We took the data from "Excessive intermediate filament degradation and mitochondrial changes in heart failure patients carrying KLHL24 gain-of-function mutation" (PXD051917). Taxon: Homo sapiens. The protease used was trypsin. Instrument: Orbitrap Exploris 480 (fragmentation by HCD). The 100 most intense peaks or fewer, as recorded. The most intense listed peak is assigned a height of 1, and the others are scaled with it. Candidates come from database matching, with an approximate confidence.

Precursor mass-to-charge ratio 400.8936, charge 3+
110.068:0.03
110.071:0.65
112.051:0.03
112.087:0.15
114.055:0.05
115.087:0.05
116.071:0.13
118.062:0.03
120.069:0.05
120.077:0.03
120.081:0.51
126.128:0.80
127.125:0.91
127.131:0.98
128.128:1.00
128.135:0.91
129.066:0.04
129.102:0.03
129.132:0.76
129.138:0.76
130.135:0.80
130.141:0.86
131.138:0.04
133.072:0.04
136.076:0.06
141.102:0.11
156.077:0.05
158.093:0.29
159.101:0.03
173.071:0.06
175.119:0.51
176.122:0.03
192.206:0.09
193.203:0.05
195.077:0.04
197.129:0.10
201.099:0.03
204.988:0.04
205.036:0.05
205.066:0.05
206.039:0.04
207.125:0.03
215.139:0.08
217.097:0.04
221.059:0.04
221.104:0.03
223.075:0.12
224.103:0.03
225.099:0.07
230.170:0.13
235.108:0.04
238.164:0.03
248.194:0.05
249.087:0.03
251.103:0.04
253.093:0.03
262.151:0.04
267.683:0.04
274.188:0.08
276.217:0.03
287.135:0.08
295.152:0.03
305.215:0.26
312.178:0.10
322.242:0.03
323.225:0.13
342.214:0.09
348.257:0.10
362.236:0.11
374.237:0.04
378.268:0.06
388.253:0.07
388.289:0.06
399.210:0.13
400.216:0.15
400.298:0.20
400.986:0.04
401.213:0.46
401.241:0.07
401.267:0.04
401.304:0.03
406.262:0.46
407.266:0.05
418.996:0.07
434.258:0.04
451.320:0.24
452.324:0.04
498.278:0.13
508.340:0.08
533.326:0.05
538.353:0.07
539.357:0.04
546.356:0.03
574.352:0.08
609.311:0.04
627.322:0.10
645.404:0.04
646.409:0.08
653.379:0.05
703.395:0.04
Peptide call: (+304.21)-TPAEVSHR - 0.99
PTMs: a TMTpro tag on the N-terminus
Chemical formula: C45[13C]7H86N14[15N]2O16
Intensity explained: 67%
Backbone bonds with an ion: 6 of 7
From protein: GON-4-like protein (GON4L, Q3T8J9)
Taxon: Homo sapiens
Measured neutral mass: 1199.659 Da
Order taken from the database: P2-A3
Peaks accounted for:
128.128  reporter ion
127.131  reporter ion
128.135  reporter ion
127.125  reporter ion
130.141  reporter ion
130.135  reporter ion
126.128  reporter ion
129.138  reporter ion
129.132  reporter ion
110.071  imm H
175.119  y_1
406.262  b_1
158.093  y_1-NH3
305.215  whole tag
112.087  imm R-NH3
399.210  y_3
498.278  y_4
627.322  y_5
312.178  y_2
574.352  b_3
378.268  a_1
407.266  b_1 isotope
131.138  reporter ion
703.395  b_4
609.311  y_5-H2O
295.152  y_2-NH3
546.356  a_3
176.122  y_1 isotope